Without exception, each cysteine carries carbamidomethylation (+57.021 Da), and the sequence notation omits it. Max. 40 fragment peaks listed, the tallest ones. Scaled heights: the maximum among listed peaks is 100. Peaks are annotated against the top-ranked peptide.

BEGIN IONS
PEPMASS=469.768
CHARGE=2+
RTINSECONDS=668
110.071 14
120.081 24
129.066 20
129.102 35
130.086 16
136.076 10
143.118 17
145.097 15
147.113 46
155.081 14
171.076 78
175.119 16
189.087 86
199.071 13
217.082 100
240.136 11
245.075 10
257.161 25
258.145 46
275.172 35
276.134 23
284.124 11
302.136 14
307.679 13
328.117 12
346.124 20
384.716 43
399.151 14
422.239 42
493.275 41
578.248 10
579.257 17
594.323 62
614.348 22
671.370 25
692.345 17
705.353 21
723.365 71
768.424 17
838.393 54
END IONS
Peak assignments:
m/z 147.113: y(1) +K
m/z 614.348: y(6)
m/z 307.679: y(6)++
m/z 671.370: y(7) +G
m/z 768.424: y(8) +P
m/z 384.716: y(8)++
m/z 422.239: b(5)
m/z 493.275: b(6) +A
m/z 594.323: b(7) +T
m/z 129.102: y(1)-H2O
m/z 130.086: y(1)-NH3
m/z 143.118: a(2)
Candidate: AVPGPATTPK
Probability: 99%
Calculated mass: 937.5233 Da; Bond coverage: 7 of 9; Organism: Bos taurus; Order taken from the database: A1-V2, T8-P9

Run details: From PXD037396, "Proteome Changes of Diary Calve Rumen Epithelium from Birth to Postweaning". Species: Bos taurus. Recorded for this sample: strain: Holstein; material: rumen epithelium. Enzymatic digestion was performed using trypsin. Instrument: Q Exactive HF (fragmentation by HCD).